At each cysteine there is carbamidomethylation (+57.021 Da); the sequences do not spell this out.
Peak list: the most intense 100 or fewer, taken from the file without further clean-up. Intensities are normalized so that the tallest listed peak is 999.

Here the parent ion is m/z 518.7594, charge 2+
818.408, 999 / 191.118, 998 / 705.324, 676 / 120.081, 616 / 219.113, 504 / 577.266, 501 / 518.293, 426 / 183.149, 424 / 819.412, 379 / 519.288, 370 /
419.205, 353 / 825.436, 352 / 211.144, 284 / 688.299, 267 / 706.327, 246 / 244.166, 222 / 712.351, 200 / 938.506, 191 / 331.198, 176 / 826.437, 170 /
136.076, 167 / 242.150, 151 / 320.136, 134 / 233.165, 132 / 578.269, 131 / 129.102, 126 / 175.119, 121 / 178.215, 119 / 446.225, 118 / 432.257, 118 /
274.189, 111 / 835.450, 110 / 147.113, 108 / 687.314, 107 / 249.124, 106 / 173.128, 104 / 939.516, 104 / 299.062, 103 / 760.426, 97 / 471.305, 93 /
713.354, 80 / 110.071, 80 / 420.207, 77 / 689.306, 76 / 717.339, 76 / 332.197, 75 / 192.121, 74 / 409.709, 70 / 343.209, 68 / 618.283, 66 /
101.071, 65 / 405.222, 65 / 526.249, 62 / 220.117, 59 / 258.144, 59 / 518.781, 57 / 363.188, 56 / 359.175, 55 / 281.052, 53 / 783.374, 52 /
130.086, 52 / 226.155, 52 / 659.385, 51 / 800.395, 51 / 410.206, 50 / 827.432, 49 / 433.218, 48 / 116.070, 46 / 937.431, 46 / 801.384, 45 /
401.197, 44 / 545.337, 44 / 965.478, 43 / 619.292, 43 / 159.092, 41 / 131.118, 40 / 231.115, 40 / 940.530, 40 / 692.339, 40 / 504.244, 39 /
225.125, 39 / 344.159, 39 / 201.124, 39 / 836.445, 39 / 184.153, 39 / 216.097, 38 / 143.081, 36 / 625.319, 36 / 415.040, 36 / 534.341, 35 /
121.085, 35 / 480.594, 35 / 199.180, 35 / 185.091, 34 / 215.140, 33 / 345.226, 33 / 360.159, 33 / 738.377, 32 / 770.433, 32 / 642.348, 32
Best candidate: AFLQMDSPK - high
Modified residues: none | Formula: C46H73N11O14S | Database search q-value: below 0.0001 | Protein match: Serine/threonine-protein kinase Sgk3 (SGK3, Q96BR1) | Residues: 115-123 | Species: Homo sapiens | Residues the ladder does not order: none
Interpreted peaks: 147.113 (y(1)); 244.166 (y(2)); 331.198 (y(3)); 446.225 (y(4)); 577.266 (y(5)); 705.324 (y(6)); 818.408 (y(7)); 409.709 (y(7)++); 965.478 (y(8)); 219.113 (b(2)); 129.102 (y(1)-H2O); 130.086 (y(1)-NH3); 226.155 (y(2)-H2O); 687.314 (y(6)-H2O); 688.299 (y(6)-NH3); 344.159 (y(6)-H2O++); 800.395 (y(7)-H2O); 801.384 (y(7)-NH3); 401.197 (y(7)-NH3++); 191.118 (a(2)); 185.091 (internal SP); 242.150 (internal LQ); 101.071 (imm Q); 120.081 (imm F); 121.085 (imm F isotope); 192.121 (a(2) isotope); 220.117 (b(2) isotope); 578.269 (y(5) isotope); 689.306 (y(6)-NH3 isotope); 706.327 (y(6) isotope); 819.412 (y(7) isotope)

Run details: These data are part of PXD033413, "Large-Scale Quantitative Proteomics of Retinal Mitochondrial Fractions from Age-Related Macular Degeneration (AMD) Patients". This sample is of Homo sapiens origin. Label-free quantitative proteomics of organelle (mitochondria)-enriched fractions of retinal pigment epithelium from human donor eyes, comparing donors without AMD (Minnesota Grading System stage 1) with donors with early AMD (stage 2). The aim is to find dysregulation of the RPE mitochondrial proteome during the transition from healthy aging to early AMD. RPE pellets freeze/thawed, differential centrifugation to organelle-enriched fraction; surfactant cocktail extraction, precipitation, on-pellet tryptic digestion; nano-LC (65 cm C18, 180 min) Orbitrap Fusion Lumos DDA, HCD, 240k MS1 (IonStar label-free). Enzyme used for proteolysis: trypsin. Instrument | Orbitrap Fusion Lumos.